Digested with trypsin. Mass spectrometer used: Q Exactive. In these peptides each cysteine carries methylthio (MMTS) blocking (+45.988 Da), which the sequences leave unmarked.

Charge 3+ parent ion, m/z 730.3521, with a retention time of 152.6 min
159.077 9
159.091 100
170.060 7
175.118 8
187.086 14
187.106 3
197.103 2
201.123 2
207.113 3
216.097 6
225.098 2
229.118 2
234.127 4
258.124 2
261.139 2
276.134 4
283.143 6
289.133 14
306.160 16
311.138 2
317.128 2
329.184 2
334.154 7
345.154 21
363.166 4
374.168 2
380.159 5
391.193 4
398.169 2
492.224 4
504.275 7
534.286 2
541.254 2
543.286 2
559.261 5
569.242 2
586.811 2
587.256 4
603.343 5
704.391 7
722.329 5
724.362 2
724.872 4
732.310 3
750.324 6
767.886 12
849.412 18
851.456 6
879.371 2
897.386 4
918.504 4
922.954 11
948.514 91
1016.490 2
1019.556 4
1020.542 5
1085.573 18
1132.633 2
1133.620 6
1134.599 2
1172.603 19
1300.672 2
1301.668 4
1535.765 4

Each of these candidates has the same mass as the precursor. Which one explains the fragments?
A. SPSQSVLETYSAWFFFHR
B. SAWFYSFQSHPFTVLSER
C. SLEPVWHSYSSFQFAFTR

Option B: SAWFYSFQSHPFTVLSER. Matches among the b and y ions: 1 for A, 19 for B and 3 for C.

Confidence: high
Annotation: 159.077 -> b2 | 159.091 -> immonium W | 175.118 -> y1 | 197.103 -> int. SH-28 | 201.123 -> int. TV | 216.097 -> int. QS | 225.098 -> int. SH | 258.124 -> int. AW | 276.134 -> int. FQ | 283.143 -> int. FY-28 | 306.160 -> int. WF-28 | 311.138 -> int. FY | 334.154 -> int. WF | 345.154 -> b3 | 363.166 -> int. SFQ | 374.168 -> y3-17 | 380.159 -> int. FYS-18 | 391.193 -> y3 | 398.169 -> int. FYS | 492.224 -> b4 | 504.275 -> y4 | 534.286 -> y9-18(2+) | 543.286 -> y9(2+) | 586.811 -> y10(2+) | 603.343 -> y5 | 704.391 -> y6 | 724.362 -> y12(2+) | 767.886 -> y13(2+) | 849.412 -> y14(2+) | 851.456 -> y7 | 922.954 -> y15(2+) | 948.514 -> y8 | 1085.573 -> y9 | 1172.603 -> y10 | 1300.672 -> y11